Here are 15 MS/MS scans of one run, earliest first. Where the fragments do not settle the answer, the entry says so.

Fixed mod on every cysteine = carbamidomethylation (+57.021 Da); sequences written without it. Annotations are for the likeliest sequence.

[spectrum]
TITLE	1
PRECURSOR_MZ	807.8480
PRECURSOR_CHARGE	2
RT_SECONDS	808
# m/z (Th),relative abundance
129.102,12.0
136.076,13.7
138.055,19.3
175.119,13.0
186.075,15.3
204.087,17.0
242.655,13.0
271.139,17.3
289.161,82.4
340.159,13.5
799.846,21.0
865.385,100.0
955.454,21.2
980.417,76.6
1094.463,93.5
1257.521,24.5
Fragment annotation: none made
Sequence: unassigned

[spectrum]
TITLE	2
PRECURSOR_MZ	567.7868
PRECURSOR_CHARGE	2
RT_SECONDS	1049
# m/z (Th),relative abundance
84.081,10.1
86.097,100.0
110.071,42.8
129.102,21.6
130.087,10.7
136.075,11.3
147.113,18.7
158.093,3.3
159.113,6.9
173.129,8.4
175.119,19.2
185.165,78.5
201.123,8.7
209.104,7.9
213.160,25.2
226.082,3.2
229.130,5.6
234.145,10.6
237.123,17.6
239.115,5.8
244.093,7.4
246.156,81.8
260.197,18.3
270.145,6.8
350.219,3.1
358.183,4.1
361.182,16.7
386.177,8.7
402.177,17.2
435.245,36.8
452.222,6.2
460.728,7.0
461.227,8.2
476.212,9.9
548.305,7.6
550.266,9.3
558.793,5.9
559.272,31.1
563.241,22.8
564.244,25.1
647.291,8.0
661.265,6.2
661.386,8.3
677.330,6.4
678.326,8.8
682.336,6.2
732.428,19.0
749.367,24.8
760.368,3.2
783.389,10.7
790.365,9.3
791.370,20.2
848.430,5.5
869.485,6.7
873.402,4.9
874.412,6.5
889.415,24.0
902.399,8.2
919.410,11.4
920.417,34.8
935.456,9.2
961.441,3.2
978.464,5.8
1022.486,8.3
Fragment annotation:
86.097,imm L/I
158.093,y1-NH3
175.119,y1
229.130,y2-NH3
246.156,y2
358.183,a3
386.177,b3
559.272,precursor-NH3(2+)
647.291,b5
760.368,b6
889.415,b7
961.441,y8-NH3
978.464,y8
Sequence: RNDNFIEAR
How sure: fairly confident

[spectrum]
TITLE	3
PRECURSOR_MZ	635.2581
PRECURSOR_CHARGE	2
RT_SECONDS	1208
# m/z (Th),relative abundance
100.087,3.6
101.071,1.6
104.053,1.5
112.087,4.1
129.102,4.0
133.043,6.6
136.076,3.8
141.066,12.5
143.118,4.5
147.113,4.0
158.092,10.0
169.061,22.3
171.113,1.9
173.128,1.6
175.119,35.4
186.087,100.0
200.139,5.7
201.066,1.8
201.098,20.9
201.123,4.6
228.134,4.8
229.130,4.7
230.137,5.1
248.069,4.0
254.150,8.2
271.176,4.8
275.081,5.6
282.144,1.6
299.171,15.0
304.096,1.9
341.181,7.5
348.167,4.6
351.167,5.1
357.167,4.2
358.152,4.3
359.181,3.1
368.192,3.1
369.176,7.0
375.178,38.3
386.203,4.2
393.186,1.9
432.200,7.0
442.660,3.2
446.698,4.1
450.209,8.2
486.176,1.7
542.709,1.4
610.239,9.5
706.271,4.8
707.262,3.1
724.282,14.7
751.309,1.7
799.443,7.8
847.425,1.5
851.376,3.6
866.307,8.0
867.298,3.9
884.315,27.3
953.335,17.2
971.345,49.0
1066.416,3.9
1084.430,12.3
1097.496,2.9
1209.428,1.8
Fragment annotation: none made
Sequence: not identified

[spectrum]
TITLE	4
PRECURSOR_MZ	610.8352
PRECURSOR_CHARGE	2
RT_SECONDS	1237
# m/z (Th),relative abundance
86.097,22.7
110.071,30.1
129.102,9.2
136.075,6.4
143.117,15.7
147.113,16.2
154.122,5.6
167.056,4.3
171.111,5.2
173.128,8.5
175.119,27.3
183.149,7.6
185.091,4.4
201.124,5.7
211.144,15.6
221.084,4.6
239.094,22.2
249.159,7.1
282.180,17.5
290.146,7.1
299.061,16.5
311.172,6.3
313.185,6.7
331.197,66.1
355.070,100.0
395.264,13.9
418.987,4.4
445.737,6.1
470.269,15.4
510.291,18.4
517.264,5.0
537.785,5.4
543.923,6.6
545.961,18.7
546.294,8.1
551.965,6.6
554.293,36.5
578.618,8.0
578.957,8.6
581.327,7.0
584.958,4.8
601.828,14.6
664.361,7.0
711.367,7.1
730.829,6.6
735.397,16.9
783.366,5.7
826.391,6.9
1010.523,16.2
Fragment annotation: none made
Sequence: no confident match

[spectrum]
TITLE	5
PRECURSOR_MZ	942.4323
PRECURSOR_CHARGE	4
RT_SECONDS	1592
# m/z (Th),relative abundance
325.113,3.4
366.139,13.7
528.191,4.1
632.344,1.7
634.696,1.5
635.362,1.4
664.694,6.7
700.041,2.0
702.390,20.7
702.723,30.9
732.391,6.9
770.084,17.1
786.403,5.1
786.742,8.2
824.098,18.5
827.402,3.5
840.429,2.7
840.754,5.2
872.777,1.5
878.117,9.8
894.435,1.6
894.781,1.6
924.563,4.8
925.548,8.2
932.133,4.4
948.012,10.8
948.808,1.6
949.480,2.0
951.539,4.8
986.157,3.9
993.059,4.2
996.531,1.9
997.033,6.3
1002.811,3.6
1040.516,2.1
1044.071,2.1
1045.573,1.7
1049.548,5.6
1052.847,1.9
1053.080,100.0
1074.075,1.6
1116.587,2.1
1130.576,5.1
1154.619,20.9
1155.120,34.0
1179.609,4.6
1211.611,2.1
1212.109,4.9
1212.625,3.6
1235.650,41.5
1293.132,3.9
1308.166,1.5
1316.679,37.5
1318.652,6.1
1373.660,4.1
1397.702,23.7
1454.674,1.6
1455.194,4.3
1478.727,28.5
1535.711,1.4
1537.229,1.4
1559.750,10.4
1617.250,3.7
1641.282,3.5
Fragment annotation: none made
Sequence: unassigned

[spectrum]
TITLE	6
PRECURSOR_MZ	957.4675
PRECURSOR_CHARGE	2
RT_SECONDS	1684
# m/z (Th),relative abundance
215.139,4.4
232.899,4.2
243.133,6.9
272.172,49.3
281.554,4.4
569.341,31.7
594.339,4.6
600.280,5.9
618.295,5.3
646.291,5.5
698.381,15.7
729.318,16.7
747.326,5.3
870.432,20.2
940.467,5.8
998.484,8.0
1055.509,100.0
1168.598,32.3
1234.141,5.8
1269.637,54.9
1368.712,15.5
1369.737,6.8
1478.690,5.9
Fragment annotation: none made
Sequence: no peptide assigned

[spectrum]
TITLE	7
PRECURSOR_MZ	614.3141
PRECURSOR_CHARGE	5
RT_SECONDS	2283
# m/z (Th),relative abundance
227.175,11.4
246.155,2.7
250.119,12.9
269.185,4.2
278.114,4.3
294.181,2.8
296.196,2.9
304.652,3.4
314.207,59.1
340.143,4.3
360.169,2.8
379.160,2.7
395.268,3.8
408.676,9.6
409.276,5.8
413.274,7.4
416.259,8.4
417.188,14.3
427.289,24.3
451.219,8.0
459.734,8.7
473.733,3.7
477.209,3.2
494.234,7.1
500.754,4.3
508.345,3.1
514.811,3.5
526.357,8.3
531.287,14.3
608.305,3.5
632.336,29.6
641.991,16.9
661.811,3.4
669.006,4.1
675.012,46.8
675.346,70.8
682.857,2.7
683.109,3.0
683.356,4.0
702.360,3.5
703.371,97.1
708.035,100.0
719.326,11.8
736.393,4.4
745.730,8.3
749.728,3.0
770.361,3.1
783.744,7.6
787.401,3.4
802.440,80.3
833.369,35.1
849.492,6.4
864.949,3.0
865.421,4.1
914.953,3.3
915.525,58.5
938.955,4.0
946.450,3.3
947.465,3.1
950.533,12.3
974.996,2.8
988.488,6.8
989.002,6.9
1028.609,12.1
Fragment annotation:
294.181,y2
340.143,b3
360.169,b7(2+)
408.676,b8-NH3(2+)
417.188,b8(2+)
473.733,b9(2+)
494.234,int. PPGQN
641.991,y16(3+)
675.012,y17(3+)
675.346,y17(3+)+i
708.035,y18(3+)
719.326,b7
745.730,y19(3+)
783.744,y20(3+)
833.369,b8
946.450,b9
Sequence: AMHPPGQNIVVFRPDVALSNERDETFK
How sure: tentative

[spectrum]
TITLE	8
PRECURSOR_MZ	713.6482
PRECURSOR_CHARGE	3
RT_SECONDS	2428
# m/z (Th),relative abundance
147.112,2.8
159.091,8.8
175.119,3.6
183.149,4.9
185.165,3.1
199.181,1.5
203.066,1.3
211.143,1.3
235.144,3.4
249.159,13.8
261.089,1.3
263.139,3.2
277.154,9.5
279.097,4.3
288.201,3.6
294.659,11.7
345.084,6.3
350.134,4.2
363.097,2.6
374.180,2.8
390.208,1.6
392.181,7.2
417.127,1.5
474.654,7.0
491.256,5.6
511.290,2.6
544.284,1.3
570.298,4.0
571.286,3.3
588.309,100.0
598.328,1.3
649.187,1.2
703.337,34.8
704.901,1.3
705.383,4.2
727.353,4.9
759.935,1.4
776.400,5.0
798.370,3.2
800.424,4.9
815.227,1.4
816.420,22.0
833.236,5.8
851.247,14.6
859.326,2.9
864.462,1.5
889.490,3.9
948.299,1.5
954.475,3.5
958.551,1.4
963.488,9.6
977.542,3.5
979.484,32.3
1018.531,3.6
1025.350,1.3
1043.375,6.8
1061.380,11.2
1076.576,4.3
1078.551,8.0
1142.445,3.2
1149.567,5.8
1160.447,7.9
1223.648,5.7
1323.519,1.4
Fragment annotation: none made
Sequence: not identified

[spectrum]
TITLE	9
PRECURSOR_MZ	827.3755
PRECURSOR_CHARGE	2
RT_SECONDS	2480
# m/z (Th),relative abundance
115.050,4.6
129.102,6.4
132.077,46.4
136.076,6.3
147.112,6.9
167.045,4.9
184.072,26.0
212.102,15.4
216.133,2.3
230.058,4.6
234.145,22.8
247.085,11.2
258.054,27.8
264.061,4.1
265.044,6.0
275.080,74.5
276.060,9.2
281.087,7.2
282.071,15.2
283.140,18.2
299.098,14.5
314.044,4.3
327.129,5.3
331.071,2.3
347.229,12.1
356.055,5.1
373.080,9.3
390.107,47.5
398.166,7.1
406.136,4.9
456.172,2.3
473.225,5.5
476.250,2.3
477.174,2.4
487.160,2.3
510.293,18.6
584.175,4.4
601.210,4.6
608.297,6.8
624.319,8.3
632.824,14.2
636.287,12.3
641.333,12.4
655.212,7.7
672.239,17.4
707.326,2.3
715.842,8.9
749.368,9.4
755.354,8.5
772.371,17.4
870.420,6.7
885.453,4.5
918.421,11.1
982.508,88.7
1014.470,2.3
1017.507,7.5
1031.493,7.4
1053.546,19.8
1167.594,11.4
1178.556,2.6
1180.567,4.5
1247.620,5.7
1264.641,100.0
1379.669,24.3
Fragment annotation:
129.102,y1-H2O
136.076,imm Y
147.112,y1
456.172,b5-H2O
608.297,y5
870.420,y7
1017.507,y8
1180.567,y9
Sequence: EGADTYFYVSSTWK
How sure: leaning

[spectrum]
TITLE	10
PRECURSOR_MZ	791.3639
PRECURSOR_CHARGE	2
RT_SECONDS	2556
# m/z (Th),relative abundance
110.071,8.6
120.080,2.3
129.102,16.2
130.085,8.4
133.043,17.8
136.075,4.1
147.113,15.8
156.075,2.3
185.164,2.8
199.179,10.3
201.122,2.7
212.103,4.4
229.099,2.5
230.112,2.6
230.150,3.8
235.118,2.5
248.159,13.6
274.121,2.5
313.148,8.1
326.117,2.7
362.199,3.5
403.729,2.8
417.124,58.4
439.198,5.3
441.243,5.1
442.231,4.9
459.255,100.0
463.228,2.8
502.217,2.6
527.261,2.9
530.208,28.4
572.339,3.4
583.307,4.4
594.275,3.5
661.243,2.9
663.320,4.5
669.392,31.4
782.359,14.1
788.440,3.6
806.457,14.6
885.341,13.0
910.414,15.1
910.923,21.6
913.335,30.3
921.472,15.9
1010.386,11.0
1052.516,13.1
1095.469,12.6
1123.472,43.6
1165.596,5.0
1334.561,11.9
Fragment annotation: none made
Sequence: no peptide assigned

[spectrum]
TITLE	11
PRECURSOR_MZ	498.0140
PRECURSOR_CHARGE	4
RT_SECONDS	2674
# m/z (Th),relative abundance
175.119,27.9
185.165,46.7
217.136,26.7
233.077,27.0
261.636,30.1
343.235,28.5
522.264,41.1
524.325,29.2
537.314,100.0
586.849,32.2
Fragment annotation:
175.119,y1
524.325,y4
537.314,y9(2+)
586.849,y10(2+)
Sequence: NLQACTEVGLIEHVLHR
How sure: fairly confident

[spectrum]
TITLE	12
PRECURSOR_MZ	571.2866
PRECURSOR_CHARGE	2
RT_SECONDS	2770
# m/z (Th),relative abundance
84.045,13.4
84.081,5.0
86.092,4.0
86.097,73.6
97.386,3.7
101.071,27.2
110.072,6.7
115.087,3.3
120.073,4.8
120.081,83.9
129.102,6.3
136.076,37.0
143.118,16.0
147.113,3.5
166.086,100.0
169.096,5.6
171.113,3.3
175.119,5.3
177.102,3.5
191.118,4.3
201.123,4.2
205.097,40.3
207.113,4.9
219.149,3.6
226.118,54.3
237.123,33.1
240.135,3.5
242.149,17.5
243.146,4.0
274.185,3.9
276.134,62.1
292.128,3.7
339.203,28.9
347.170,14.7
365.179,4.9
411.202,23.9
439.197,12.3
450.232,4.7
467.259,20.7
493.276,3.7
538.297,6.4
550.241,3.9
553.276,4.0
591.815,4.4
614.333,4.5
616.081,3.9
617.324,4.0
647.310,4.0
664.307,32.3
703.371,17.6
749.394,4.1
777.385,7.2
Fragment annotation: none made
Sequence: no confident match

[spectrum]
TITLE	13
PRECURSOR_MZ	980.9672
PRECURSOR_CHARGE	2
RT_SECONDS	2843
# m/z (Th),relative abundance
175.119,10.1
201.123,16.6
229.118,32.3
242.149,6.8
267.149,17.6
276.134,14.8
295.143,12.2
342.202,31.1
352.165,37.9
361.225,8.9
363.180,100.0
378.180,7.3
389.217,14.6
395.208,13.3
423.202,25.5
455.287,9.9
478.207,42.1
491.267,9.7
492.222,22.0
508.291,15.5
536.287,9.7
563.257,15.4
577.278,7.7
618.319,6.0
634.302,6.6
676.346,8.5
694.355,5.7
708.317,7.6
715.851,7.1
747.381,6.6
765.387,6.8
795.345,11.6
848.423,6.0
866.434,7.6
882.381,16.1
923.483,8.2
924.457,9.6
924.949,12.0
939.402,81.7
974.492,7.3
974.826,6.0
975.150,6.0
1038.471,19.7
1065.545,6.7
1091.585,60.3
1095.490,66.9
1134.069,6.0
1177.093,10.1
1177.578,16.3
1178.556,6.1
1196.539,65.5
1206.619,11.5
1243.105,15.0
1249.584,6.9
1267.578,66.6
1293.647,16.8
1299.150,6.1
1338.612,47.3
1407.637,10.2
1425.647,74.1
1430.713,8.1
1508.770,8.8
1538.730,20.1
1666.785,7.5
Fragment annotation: none made
Sequence: no reliable match
Seems to contain ions of: DLILMSHLQESIQHSDPSTQILYNR, charge 3, m/z 980.16; its peaks: y1 175.119, b2 229.118, b3 342.202, b4 455.287, y9 1091.585, y10 1206.619, y11 1293.647, b13 1508.770

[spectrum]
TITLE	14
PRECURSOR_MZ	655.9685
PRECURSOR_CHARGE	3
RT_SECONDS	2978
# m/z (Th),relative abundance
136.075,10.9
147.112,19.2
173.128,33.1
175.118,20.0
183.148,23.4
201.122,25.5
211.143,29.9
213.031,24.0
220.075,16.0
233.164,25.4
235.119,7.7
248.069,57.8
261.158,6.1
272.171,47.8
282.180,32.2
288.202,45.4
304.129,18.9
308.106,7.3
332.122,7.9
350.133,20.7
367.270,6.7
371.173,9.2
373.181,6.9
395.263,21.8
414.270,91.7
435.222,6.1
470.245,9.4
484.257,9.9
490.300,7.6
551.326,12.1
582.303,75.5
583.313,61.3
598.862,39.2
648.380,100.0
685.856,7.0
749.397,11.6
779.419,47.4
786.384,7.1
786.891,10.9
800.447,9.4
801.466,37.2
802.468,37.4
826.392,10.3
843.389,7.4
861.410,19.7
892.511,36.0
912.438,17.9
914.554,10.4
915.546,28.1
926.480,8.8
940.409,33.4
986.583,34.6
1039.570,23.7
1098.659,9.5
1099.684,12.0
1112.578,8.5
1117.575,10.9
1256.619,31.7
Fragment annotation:
147.112,y1
220.075,a2
248.069,b2
332.122,int. FSD-H2O
350.133,int. FSD
414.270,y4
551.326,y5
648.380,y6
779.419,y7
786.384,y14(2+)
786.891,y14(2+)+i
1039.570,y9
1256.619,y11
Sequence: SCFSDIGCFLMPHPGLK
How sure: fairly confident

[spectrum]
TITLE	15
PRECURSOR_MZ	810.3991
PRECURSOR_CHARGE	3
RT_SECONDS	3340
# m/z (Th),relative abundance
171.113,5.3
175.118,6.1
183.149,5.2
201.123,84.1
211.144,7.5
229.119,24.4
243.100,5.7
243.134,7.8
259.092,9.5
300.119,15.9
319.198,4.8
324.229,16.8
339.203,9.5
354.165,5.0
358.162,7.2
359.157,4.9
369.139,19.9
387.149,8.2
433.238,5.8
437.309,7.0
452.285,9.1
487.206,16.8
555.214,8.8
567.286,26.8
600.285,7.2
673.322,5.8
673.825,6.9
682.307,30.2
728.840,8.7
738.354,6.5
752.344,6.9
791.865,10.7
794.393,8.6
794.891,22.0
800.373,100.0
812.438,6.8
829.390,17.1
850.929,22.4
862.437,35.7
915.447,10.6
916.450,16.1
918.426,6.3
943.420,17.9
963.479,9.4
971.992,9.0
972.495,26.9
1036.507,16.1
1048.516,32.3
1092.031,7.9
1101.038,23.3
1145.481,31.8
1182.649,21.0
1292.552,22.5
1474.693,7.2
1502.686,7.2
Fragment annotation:
171.113,b2
175.118,y1
567.286,y4
682.307,y5
791.865,y13-NH3(2+)
800.373,y13(2+)
812.438,b8-H2O
829.390,y6
943.420,y7
1145.481,y9
1292.552,y10
1502.686,y12
Sequence: VAICSLSVPPLFSDNFDYQTR
How sure: confident

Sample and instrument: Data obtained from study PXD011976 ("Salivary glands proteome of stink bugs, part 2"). The sample was obtained from Nezara viridula. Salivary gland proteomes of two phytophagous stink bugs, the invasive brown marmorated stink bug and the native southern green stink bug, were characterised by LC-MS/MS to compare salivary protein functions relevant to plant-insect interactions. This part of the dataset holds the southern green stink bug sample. Salivary glands from four mature females dissected, crushed and sonicated in extraction buffer; reduced, alkylated, cleaned up with a 2D Clean-Up Kit, digested in solution with trypsin; LC-MS/MS on Q Exactive Plus, positive ion mode. Sample conditions: material: salivary glands; sex and stage: mature female; extract: soluble protein extract, trypsin digest. Proteins were cut into peptides with trypsin. Mass spectrometer used: Q Exactive Plus.